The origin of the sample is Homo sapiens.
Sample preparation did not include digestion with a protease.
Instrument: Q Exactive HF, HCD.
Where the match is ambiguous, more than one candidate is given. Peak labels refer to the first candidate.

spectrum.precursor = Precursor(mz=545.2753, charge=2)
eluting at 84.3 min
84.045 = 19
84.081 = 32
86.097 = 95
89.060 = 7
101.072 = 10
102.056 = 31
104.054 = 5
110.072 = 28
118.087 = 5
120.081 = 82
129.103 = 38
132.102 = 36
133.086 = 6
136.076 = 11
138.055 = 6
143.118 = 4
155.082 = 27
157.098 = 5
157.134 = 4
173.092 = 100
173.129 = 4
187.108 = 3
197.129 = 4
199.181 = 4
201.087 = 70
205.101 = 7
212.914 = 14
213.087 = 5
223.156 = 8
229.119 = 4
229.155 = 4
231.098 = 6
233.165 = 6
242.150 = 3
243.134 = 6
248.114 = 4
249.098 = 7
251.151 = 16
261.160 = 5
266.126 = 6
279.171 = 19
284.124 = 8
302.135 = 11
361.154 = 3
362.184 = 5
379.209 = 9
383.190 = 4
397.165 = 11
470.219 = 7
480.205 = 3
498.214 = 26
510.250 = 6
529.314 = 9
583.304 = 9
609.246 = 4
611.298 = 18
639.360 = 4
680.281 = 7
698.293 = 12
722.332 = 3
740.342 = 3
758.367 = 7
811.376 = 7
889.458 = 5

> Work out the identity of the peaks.
| m/z | ion |
|---|---|
| 132.102 | y1 +L |
| 279.171 | y2 +F |
| 529.314 | y4 +HI |
| 889.458 | y7 +TMQ |
| 201.087 | b2 +AE |
| 302.135 | b3 +T |
| 698.293 | b6 +MQH |
| 811.376 | b7 +I |
| 261.160 | y2-H2O |
| 284.124 | b3-H2O |
| 680.281 | b6-H2O |
| 173.092 | a2 |
| 213.087 | int ET-H2O |
| 223.156 | int HI-CO |
| 231.098 | int ET |
| 251.151 | int HI |
| 266.126 | int QH |
| 361.154 | int TMQ |
| 379.209 | int QHI |
| 397.165 | int MQH |
| 498.214 | int TMQH |
| 510.250 | int MQHI |
| 84.045 | immonium E-H2O |
| 86.097 | immonium L/I |
| 101.072 | immonium Q |
| 102.056 | immonium E |
| 104.054 | immonium M |
| 110.072 | immonium H |
| 120.081 | immonium F |

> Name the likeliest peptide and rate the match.
AETMQHIFL - 0.99

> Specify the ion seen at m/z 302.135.
That peak, m/z 302.135, is b3: the first 3 residues (AET), charge 1+.

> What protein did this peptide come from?
Inositol 1,4,5-trisphosphate-gated calcium channel ITPR3 (ITPR3, Q14573), residues 1261 to 1269.